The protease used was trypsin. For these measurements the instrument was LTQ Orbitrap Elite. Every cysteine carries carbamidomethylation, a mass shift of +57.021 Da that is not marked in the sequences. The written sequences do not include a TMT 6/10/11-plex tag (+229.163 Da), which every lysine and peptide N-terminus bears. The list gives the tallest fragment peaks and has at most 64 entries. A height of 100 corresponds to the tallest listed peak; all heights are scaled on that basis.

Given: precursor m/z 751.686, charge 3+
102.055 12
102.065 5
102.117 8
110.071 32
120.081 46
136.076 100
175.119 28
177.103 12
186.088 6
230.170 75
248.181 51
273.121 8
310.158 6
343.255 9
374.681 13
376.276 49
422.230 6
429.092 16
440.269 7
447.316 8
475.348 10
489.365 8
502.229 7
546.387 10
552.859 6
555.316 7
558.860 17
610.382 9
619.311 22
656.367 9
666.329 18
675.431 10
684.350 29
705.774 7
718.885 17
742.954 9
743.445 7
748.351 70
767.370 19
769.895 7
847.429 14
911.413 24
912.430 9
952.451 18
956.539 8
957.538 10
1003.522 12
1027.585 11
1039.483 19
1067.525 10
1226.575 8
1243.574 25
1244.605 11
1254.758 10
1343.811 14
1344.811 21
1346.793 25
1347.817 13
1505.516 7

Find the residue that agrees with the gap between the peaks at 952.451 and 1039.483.
The two peaks differ by 87.032; this matches serine (S), residue mass 87.032.

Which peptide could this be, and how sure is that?
M[+15.9949]AGNEYVGFSNATFQSER
ID confidence: high

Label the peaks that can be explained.
* 102.06 = imm E
* 120.08 = imm F
* 136.08 = imm Y
* 175.12 = y1+
* 230.17 = tag ion
* 273.12 = int SNA
* 502.23 = y4-NH3+
* 619.31 = b4+
* 684.35 = b5-CH4SO+
* 748.35 = b5+
* 767.37 = y6+
* 911.41 = b6+
* 952.45 = y8+
* 1039.48 = y9+
* 1243.57 = y11+